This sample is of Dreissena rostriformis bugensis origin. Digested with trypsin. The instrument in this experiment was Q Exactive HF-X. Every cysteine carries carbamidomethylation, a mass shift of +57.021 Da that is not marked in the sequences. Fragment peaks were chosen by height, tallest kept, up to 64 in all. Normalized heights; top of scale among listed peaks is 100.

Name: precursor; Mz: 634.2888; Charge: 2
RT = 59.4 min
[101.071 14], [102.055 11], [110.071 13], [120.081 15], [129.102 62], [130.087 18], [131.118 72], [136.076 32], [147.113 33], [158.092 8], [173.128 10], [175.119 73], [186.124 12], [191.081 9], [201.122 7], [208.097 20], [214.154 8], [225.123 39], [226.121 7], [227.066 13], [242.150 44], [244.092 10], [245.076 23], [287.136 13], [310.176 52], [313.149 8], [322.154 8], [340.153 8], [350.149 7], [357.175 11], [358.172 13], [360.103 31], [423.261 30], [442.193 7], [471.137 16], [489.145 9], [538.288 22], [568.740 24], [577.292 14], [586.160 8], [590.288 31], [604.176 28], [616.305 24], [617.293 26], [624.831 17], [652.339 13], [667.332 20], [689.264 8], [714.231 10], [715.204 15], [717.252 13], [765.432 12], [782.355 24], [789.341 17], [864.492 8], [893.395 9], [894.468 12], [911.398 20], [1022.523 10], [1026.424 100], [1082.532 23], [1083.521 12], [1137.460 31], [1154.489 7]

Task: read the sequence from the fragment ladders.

The precursor at m/z 634.2888, charge 2+, has a neutral mass of 1266.563 Da.

Stepping through the y ions from the C-terminus, beginning from water plus a proton (19.018):
y1 147.113: +128.095 = K
y2 310.176: +163.063 = Y
y3 423.261: +113.085 = L/I
y4 538.288: +115.027 = D
y5 667.332: +129.044 = E
y6 782.355: +115.023 = D
y7 911.398: +129.043 = E
y8 1026.424: +115.026 = D
y9 1154.489: +128.065 = Q
From the final y ion to the full peptide (MH+): 113.08 = L/I

Series: b; read from: N-terminus; start: a proton (1.007):
b2 242.150: +241.143 = a gap that could be L/I + Q
b3 357.175: +115.025 = D

With a calculated mass of 1266.562 Da, LQDEDEDLYK is the matched peptide. The steps do not tell L from I, so the letters chosen there are not shown by the ladders.

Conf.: secure, 99%
Marked peaks:
m/z 147.113: y1
m/z 310.176: y2
m/z 423.261: y3
m/z 538.288: y4
m/z 667.332: y5
m/z 782.355: y6
m/z 911.398: y7
m/z 1026.424: y8
m/z 1154.489: y9
m/z 242.150: b2
m/z 357.175: b3
m/z 129.102: y1-H2O
m/z 130.087: y1-NH3
m/z 893.395: y7-H2O
m/z 1137.460: y9-NH3
m/z 568.740: y9-H2O²⁺
m/z 225.123: b2-NH3
m/z 340.153: b3-NH3
m/z 214.154: a2
m/z 227.066: DE-H2O internal
m/z 244.092: QD internal
m/z 245.076: DE internal
m/z 360.103: DED internal
m/z 489.145: DEDE internal
m/z 101.071: Q immonium
m/z 102.055: E immonium
m/z 136.076: Y immonium